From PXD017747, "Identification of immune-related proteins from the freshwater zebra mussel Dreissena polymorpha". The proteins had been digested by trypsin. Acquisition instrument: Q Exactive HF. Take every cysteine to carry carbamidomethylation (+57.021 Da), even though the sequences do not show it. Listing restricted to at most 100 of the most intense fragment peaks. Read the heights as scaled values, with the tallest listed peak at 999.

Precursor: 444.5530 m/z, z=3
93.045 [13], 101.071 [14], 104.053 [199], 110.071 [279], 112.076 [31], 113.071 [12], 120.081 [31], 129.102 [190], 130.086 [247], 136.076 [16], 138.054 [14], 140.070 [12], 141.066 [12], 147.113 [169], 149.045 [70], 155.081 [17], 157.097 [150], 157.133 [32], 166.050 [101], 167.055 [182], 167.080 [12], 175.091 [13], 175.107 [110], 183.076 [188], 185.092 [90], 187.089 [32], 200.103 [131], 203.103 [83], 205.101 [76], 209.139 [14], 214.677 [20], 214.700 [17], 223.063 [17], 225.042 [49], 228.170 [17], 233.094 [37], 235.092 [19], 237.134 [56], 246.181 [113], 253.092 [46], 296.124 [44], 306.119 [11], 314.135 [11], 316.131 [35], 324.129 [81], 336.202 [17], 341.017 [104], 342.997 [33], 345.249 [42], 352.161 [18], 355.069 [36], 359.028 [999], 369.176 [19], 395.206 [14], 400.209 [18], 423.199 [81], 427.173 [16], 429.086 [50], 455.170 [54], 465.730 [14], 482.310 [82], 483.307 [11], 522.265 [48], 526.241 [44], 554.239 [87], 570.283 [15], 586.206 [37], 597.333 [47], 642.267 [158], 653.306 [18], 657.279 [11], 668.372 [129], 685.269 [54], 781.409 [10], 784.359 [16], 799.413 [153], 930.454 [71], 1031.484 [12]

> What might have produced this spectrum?
AQTTMMADHVVK (99%)

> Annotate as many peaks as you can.
101.071 is imm Q | 104.053 is imm M | 110.071 is imm H | 129.102 is y1-H2O | 130.086 is y1-NH3 | 147.113 is y1 | 183.076 is b2-NH3 | 200.103 is b2 | 228.170 is y2-H2O | 246.181 is y2 | 324.129 is ADH internal | 336.202 is HVV internal | 345.249 is y3 | 352.161 is DHV internal | 400.209 is y7++ | 423.199 is ADHV internal | 455.170 is MADH internal | 465.730 is y8++ | 482.310 is y4 | 597.333 is y5 | 668.372 is y6 | 781.409 is y7-H2O | 799.413 is y7 | 930.454 is y8

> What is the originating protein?
Uncharacterized protein (DPMN_036581, A0A9D4RNZ0), residues 909 to 920 (other genes whose proteins hold it: 1).

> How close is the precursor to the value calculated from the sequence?
Theory gives m/z 444.5531; the error is then -0.1 ppm.

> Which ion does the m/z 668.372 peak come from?
The ion observed at m/z 668.372 is y6. It represents the last 6 residues (ADHVVK), charge 1+.